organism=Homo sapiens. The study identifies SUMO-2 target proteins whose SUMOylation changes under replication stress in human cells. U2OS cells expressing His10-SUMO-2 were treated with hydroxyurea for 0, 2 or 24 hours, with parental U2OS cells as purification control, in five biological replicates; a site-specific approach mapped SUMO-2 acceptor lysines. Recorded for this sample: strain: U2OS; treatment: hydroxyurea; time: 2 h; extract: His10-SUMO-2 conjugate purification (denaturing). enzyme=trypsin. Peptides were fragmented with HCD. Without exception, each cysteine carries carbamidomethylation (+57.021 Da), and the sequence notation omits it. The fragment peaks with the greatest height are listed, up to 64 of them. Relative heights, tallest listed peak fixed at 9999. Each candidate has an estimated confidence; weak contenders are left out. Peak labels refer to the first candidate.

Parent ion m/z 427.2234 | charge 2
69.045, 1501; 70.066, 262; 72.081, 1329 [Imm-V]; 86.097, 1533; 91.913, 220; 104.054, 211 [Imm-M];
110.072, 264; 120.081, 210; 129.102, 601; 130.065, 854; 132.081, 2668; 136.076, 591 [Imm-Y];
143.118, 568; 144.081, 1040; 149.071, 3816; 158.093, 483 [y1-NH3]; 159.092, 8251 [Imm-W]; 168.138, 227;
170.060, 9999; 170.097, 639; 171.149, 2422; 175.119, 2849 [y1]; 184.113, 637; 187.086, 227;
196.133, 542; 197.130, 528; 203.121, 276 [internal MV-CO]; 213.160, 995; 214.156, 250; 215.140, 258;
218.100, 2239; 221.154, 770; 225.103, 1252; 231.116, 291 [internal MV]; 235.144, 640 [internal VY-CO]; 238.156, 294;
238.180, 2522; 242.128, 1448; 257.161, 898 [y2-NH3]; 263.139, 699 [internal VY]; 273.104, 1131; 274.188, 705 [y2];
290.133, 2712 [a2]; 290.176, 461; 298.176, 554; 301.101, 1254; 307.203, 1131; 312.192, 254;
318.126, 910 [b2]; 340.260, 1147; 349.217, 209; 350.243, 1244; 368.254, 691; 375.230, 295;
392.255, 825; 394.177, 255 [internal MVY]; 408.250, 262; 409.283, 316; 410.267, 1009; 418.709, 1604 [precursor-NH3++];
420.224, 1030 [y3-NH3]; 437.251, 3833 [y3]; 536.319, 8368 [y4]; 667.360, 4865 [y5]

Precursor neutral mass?
First m/z − 1.00728, then × 2: 852.432 Da.

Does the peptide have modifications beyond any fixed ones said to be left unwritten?
Modifications to report: none.

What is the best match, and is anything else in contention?
1) WMVYVR, 99%

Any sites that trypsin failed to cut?
No missed cleavages.

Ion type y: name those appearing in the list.
y1, y2, y3, y4 and y5.

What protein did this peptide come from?
YEATS domain-containing protein 2 (YEATS2, Q9ULM3), residues 234 to 239.